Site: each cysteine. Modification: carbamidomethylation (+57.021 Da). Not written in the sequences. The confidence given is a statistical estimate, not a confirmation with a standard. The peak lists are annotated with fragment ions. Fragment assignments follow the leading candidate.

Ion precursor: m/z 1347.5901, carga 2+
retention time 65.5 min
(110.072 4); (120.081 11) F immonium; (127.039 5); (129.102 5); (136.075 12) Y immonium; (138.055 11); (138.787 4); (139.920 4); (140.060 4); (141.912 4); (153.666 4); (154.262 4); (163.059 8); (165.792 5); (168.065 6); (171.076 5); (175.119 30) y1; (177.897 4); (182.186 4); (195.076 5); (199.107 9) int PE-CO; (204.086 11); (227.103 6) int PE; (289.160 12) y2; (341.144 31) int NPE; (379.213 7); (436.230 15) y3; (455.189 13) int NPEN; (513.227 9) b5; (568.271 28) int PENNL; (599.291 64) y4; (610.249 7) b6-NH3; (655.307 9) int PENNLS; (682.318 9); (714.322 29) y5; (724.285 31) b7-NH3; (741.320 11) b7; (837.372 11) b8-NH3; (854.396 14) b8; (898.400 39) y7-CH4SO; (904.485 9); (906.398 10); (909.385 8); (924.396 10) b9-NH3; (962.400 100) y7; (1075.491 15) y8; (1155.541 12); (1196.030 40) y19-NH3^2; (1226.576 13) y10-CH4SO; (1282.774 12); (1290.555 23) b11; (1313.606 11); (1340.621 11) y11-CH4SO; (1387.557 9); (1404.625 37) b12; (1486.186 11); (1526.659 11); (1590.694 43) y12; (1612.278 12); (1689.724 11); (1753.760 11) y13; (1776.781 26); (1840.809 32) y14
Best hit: TANPENNLSYWNNTITM[+15.9949]DYFNR
Estimated confidence: 0.99
Modified residues: oxidation on M17 | Molecular formula: C117H168N32O40S | Error: -5.9 ppm | Protein's organism: Homo sapiens | Neutral mass: 2693.166 Da

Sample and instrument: The specimen is from Homo sapiens. The proteins had been digested by trypsin. How were the ions fragmented? By HCD.